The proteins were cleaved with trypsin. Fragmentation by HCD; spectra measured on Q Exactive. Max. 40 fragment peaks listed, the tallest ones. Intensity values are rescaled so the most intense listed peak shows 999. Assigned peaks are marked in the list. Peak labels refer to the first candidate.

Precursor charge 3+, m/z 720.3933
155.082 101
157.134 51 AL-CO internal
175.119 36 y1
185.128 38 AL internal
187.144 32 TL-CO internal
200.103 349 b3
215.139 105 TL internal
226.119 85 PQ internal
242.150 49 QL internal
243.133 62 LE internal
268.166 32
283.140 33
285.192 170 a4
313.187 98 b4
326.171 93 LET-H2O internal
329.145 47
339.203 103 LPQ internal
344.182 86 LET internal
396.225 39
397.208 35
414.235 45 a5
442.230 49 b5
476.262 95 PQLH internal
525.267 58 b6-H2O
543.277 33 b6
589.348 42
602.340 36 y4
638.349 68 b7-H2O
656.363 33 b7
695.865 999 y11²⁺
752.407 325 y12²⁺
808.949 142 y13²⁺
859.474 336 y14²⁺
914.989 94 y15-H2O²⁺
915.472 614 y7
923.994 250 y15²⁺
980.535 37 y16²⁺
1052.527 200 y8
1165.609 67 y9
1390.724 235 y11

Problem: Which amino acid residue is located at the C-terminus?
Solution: It is arginine (R).

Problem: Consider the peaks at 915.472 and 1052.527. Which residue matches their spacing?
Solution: Peak-to-peak difference 137.055; matches histidine (H), residue mass 137.059.

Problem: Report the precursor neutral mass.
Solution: Subtract 1.00728 from the m/z and multiply the result by 3: 2158.158 Da.

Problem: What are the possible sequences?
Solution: AGALETLLPQLHPSELWQR (confidence 99%)

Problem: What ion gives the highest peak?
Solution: For m/z 695.865, the assignment is y11²⁺: the last 11 residues (PQLHPSELWQR), charge 2+.

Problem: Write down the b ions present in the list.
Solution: b3, b4, b5, b6 and b7.